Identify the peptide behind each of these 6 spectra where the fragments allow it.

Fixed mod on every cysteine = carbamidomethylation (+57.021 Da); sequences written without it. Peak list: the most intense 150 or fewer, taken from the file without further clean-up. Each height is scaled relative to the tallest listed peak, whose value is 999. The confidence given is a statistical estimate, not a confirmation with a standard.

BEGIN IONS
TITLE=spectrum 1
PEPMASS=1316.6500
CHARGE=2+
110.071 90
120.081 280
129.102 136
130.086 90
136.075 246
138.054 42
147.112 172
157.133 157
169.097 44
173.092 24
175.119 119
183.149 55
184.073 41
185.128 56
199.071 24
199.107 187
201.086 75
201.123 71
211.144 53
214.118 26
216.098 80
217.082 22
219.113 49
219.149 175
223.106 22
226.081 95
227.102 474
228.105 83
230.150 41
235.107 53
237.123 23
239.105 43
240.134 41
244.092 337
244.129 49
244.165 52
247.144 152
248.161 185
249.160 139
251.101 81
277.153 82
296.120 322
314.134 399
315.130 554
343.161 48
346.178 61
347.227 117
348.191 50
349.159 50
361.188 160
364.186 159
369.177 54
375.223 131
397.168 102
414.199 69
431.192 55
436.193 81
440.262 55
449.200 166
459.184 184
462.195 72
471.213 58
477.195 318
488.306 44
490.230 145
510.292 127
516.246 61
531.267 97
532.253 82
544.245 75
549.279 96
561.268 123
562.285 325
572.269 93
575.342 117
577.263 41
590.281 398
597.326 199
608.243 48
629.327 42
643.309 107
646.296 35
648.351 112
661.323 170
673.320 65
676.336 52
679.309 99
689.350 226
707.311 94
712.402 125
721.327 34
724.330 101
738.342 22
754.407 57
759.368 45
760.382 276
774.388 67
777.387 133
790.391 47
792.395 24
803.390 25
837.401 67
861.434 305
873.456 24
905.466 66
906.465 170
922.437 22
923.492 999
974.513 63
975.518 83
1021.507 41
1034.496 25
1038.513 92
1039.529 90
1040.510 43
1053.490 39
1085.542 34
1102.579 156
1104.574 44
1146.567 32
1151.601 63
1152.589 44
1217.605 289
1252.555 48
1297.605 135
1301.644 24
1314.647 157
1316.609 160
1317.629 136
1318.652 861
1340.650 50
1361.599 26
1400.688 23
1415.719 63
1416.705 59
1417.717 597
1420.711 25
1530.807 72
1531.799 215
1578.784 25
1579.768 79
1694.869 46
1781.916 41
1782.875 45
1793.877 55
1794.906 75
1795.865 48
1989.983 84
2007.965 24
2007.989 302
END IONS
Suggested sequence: FVNEAYLSQYTYLDPNHSIVEK isolated at M+2 (0.99)
Calculated mass: 2629.2700 Da | Bond coverage: 17 of 21
Peak identities:
147.112	y1
375.223	y3
488.306	y4
575.342	y5
712.402	y6
923.492	y8
1038.513	y9
1151.601	y10
1314.647	y11
1415.719	y12
1578.784	y13
1793.877	y15
247.144	b2
361.188	b3
490.230	b4
561.268	b5
724.330	b6
837.401	b7
129.102	y1-H2O
130.086	y1-NH3
905.466	y8-H2O
906.465	y8-NH3
1021.507	y9-NH3
544.245	b5-NH3
707.311	b6-NH3
1034.496	b9-H2O
219.149	a2
315.130	internal NEA
343.161	internal VNE
346.178	internal YLS-H2O
348.191	internal AYL
349.159	internal PNH
364.186	internal YLS
414.199	internal VNEA
436.193	internal PNHS
549.279	internal PNHSI
648.351	internal PNHSIV
110.071	imm. H
120.081	imm. F
136.075	imm. Y

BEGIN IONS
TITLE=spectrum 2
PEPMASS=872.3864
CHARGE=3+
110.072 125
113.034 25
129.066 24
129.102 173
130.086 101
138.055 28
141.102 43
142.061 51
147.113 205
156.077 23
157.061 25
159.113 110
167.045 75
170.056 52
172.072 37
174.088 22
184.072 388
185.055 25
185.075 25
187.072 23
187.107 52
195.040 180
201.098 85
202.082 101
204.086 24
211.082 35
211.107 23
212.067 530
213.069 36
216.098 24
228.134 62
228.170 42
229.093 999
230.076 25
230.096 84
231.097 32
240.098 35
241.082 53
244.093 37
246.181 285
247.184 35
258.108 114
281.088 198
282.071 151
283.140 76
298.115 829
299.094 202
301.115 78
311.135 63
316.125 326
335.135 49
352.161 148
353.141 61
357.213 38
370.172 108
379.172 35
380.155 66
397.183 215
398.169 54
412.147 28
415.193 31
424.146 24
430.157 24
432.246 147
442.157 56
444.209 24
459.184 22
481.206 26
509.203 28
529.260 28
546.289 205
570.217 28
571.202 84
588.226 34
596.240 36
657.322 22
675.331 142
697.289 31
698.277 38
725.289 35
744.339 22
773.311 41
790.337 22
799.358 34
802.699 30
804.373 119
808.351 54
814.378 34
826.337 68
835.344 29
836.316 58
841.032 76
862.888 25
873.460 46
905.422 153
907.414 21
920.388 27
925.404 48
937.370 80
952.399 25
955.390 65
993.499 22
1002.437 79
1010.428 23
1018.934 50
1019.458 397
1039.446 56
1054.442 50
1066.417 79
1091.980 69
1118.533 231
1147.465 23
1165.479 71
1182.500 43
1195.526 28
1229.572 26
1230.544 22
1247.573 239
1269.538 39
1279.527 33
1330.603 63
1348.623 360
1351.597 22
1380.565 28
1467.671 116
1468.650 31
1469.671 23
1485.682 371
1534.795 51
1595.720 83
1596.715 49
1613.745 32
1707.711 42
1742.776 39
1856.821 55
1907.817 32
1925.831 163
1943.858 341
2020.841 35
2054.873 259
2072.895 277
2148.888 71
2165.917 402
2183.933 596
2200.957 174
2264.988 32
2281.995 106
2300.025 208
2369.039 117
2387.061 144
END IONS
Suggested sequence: NNSVQESN[Deamidated]DQHIEVNTEENGEVK isolated at M+1 (0.50) or NNSVQESNDQ[Deamidated]HIEVNTEENGEVK isolated at M+1 (0.30) or NNSVQ[Deamidated]ESNDQHIEVNTEENGEVK isolated at M+1 (0.10)
Source protein: Protein KRI1 homolog (LOC118266411, A0A9R0D080)
Peak identities, taking the likeliest candidate:
147.113	y1
246.181	y2
432.246	y4
546.289	y5
675.331	y6
804.373	y7
905.422	y8
1019.458	y9
1118.533	y10
1247.573	y11
229.093	b2
316.125	b3
415.193	b4
129.102	y1-H2O
130.086	y1-NH3
228.170	y2-H2O
357.213	y3-H2O
529.260	y5-NH3
657.322	y6-H2O
444.209	y8-H2O 2+
1002.437	y9-NH3
1229.572	y11-H2O
1230.544	y11-NH3
1925.831	y17-NH3
2054.873	y18-NH3
2281.995	y20-NH3
2369.039	y21-NH3
211.082	b2-H2O
212.067	b2-NH3
298.115	b3-H2O
397.183	b4-H2O
398.169	b4-NH3
201.098	a2
159.113	internal SV-CO
172.072	internal NG
174.088	internal NS-CO
184.072	internal NS-H2O
187.072	internal GE
187.107	internal SV
202.082	internal NS
216.098	internal NT
228.134	internal VQ
231.097	internal TE
240.098	internal QE-H2O
244.093	internal DQ
258.108	internal QE
301.115	internal ENG
430.157	internal EENG
110.072	imm. H
185.075	internal NS-H2O isotope
213.069	b2-NH3 isotope
230.096	b2 isotope
247.184	y2 isotope

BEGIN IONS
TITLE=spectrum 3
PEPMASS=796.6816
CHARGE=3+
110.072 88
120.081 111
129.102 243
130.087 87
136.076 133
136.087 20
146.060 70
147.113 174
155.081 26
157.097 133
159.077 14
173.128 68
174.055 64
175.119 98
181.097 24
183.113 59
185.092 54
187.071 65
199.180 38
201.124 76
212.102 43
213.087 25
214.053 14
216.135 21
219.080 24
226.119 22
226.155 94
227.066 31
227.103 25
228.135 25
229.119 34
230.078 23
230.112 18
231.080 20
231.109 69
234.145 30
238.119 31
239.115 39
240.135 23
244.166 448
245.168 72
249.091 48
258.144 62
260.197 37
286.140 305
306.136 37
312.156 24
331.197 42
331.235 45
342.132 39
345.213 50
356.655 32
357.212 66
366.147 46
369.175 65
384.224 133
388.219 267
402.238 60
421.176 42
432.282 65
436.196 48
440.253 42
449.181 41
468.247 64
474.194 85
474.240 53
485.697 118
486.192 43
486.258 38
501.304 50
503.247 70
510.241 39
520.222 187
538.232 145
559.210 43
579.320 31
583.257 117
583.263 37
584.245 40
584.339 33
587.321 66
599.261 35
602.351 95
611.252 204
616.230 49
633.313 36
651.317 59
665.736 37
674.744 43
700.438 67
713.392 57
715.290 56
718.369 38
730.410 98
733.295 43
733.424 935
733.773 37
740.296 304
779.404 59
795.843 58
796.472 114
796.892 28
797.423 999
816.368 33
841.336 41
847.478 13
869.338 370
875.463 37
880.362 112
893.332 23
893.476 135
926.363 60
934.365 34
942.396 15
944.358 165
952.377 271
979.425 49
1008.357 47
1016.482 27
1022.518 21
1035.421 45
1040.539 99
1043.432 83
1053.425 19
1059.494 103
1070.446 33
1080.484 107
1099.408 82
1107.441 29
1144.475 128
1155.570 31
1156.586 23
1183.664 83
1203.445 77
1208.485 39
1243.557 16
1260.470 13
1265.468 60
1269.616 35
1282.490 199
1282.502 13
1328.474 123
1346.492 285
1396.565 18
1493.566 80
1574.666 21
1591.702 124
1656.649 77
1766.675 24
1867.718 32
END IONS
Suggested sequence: SDRDHEETM[Oxidation]NDFYQTVGTPK isolated at M+2 (0.99)
Calculated mass: 2385.0179 Da | Bond coverage: 16 of 19
Peak identities:
147.113	y1
244.166	y2
345.213	y3
402.238	y4
501.304	y5
602.351	y6
730.410	y7
893.476	y8
1040.539	y9
1155.570	y10
1269.616	y11
474.194	b4
611.252	b5
740.296	b6
869.338	b7
485.697	b8 2+
559.210	b9 2+
616.230	b10 2+
1346.492	b11
1493.566	b12
129.102	y1-H2O
130.087	y1-NH3
226.155	y2-H2O
384.224	y4-H2O
584.339	y6-H2O
713.392	y7-NH3
875.463	y8-H2O
1022.518	y9-H2O
952.377	b8-H2O
1053.425	b9-CH4SO
1099.408	b9-H2O
1282.490	b11-CH4SO
1328.474	b11-H2O
1766.675	b14-H2O
1867.718	b15-H2O
934.365	b15-H2O 2+
583.257	a5
240.135	internal TVG-H2O
258.144	internal TVG
110.072	imm. H
120.081	imm. F
136.076	imm. Y
245.168	y2 isotope

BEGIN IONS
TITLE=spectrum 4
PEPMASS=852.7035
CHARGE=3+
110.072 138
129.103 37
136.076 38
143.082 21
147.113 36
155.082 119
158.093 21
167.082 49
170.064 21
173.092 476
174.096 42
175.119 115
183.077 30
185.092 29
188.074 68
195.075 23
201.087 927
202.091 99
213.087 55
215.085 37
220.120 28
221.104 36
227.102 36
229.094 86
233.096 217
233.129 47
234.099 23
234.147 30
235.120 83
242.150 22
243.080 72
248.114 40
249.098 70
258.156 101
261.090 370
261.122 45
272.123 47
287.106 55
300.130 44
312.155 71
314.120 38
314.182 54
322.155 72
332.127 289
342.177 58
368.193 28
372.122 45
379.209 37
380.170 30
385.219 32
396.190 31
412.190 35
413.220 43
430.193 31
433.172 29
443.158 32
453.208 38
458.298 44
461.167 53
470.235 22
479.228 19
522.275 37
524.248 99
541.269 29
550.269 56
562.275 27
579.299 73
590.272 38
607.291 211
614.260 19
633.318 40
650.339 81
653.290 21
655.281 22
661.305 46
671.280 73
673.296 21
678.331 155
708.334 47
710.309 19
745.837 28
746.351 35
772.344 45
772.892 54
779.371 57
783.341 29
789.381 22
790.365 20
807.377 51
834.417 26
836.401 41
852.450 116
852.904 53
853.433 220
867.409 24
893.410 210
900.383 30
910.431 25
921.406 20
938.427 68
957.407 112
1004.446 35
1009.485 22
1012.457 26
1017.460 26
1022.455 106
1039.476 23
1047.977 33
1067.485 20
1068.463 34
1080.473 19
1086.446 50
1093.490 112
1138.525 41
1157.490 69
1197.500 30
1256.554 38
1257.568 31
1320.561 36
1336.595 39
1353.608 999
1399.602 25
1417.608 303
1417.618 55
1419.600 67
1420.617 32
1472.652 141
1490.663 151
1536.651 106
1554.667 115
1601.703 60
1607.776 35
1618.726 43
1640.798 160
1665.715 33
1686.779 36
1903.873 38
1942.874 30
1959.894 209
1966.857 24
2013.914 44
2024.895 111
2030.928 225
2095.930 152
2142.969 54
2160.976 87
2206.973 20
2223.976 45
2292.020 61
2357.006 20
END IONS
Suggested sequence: AEMEAGGNIQHPYAEGGATGYEM[Oxidation]R isolated at M+1 (0.99)
Calculated mass: 2554.0853 Da | Bond coverage: 17 of 23 | Source protein: Dynactin subunit 1 (LOC126912239, A0A9R0E634)
Peak identities:
175.119	y1
322.155	y2
614.260	y4
671.280	y5
772.344	y6
900.383	y8
957.407	y9
1086.446	y10
1157.490	y11
1320.561	y12
1417.608	y13
1554.667	y14
1966.857	y18
1012.457	y19 2+
1047.977	y20 2+
2223.976	y21
201.087	b2
332.127	b3
461.167	b4
158.093	y1-NH3
258.156	y2-CH4SO
708.334	y6-CH4SO
779.371	y7-CH4SO
893.410	y9-CH4SO
1022.455	y10-CH4SO
1068.463	y10-H2O
1093.490	y11-CH4SO
1256.554	y12-CH4SO
1353.608	y13-CH4SO
1399.602	y13-H2O
1490.663	y14-CH4SO
1536.651	y14-H2O
1618.726	y15-CH4SO
1665.715	y15-NH3
1959.894	y19-CH4SO
2030.928	y20-CH4SO
1039.476	y20-NH3 2+
2206.973	y21-NH3
183.077	b2-H2O
314.120	b3-H2O
443.158	b4-H2O
173.092	a2
433.172	a4
229.094	internal GGN
300.130	internal AGGN
342.177	internal GGNI
379.209	internal IQH
110.072	imm. H
136.076	imm. Y
174.096	a2 isotope
202.091	b2 isotope
1257.568	y12-CH4SO isotope

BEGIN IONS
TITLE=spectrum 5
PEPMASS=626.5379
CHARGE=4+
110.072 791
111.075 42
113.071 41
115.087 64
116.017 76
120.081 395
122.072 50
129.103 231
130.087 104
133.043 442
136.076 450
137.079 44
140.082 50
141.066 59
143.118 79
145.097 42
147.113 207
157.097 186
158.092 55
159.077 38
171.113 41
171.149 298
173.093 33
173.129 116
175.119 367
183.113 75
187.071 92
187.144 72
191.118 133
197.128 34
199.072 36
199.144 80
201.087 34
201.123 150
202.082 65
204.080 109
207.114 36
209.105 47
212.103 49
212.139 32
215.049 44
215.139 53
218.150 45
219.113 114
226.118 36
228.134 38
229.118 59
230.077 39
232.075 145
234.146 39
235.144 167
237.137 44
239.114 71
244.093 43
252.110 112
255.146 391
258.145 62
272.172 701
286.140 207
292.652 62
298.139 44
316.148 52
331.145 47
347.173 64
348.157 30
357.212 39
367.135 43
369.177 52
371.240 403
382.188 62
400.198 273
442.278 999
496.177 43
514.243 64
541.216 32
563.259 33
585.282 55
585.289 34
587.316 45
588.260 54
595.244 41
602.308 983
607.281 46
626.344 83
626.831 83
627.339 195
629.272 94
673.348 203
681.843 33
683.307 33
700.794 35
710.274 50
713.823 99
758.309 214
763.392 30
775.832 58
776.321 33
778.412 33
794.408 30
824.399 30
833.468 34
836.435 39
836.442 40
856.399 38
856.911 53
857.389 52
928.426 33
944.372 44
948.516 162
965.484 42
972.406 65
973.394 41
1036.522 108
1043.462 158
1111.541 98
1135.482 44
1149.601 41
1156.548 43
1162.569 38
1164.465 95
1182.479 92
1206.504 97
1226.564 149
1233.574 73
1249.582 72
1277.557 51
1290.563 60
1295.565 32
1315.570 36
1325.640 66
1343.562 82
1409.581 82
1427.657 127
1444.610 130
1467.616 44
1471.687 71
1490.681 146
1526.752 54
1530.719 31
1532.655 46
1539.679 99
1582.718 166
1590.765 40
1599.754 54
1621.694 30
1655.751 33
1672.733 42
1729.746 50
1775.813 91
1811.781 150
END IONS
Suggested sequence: YVHNDEVDYAHTLN[Deamidated]GTACAVPR (0.90)
Calculated mass: 2502.1234 Da | Bond coverage: 18 of 21
Peak identities:
175.119	y1
272.172	y2
371.240	y3
442.278	y4
602.308	y5
673.348	y6
400.198	b3
514.243	b4
629.272	b5
758.309	b6
857.389	b7
972.406	b8
1135.482	b9
1206.504	b10
1343.562	b11
1444.610	b12
1672.733	b14
1729.746	b15
158.092	y1-NH3
255.146	y2-NH3
585.282	y5-NH3
928.426	y9-H2O
1043.462	y19-H2O 2+
382.188	b3-H2O
595.244	b10-NH3 2+
1539.679	b13-H2O
235.144	a2
1315.570	a11
141.066	internal GT-H2O
143.118	internal AV-CO
145.097	internal TA-CO
159.077	internal GT
171.113	internal AV
173.093	internal TA
187.144	internal TL-CO
197.128	internal VP
201.123	internal EV-CO
202.082	internal ND-CO
204.080	internal AC-CO
209.105	internal AH
215.139	internal TL
229.118	internal EV
230.077	internal ND
232.075	internal AC
237.137	internal VH
239.114	internal HT
252.110	internal HN
286.140	internal LN[Deamidated]G
331.145	internal CAV
367.135	internal HND
496.177	internal HNDE
110.072	imm. H
133.043	imm. C(cam)
136.076	imm. Y
111.075	imm. H isotope
137.079	imm. Y isotope

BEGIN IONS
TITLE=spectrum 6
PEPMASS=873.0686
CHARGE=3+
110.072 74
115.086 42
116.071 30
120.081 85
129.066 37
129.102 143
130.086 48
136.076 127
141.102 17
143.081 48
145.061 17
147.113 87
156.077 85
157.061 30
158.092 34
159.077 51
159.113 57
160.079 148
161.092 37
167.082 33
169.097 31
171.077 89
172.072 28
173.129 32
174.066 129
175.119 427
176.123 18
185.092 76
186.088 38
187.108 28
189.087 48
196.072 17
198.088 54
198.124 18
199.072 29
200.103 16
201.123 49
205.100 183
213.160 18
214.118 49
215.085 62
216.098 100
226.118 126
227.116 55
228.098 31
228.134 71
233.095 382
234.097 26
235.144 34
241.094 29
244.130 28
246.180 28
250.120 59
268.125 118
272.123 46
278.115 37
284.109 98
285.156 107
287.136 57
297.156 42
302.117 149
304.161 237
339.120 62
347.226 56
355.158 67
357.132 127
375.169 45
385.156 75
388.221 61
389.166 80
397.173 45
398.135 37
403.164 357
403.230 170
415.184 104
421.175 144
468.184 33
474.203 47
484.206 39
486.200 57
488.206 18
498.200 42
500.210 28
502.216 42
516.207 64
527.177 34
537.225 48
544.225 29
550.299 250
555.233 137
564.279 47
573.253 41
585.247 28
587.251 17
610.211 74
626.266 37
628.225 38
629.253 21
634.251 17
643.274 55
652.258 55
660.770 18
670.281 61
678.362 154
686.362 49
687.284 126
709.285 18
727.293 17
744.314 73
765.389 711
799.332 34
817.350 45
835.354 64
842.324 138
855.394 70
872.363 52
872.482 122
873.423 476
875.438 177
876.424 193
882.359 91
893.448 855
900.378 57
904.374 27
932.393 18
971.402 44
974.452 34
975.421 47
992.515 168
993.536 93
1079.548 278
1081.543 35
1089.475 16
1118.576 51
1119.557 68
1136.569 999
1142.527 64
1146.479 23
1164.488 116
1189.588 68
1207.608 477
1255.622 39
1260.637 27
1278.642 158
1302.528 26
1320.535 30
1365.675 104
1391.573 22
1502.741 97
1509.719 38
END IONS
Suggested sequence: MTSTPSTESANGSSAAGSVQSQFVER isolated at M+1 (0.99)
Calculated mass: 2615.1769 Da | Bond coverage: 18 of 25
Peak identities:
175.119	y1
304.161	y2
403.230	y3
550.299	y4
678.362	y5
765.389	y6
893.448	y7
992.515	y8
1079.548	y9
1136.569	y10
1207.608	y11
1278.642	y12
1365.675	y13
1509.719	y15
233.095	b2
421.175	b4
835.354	b8
1164.488	b12
158.092	y1-NH3
287.136	y2-NH3
875.438	y7-H2O
876.424	y7-NH3
1189.588	y11-H2O
1260.637	y12-H2O
215.085	b2-H2O
302.117	b3-H2O
403.164	b4-H2O
587.251	b6-H2O
904.374	b9-H2O
1146.479	b12-H2O
1320.535	b14-H2O
1391.573	b15-H2O
205.100	a2
115.086	internal AA-CO
129.066	internal AG
143.081	internal AA
145.061	internal GS
159.077	internal SA
159.113	internal SV-CO
161.092	internal TS-CO
167.082	internal PS-H2O
169.097	internal SV-H2O
171.077	internal TS-H2O
172.072	internal NG
185.092	internal PS
186.088	internal AN
187.108	internal SV
189.087	internal TS
198.088	internal QS-H2O
200.103	internal AAG
216.098	internal QS
226.118	internal GSV-H2O
228.134	internal VQ
244.130	internal GSV
389.166	internal TESA
415.184	internal PSTE
502.216	internal PSTES
573.253	internal PSTESA
120.081	imm. F
176.123	y1 isotope
234.097	b2 isotope

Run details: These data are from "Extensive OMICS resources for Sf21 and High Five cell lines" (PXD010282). The study covers Spodoptera frugiperda and Trichoplusia ni. Digestion of the proteins employed trypsin. The peak lists were processed by MaxQuant, which moves fragments of known charge to their 1+ m/z.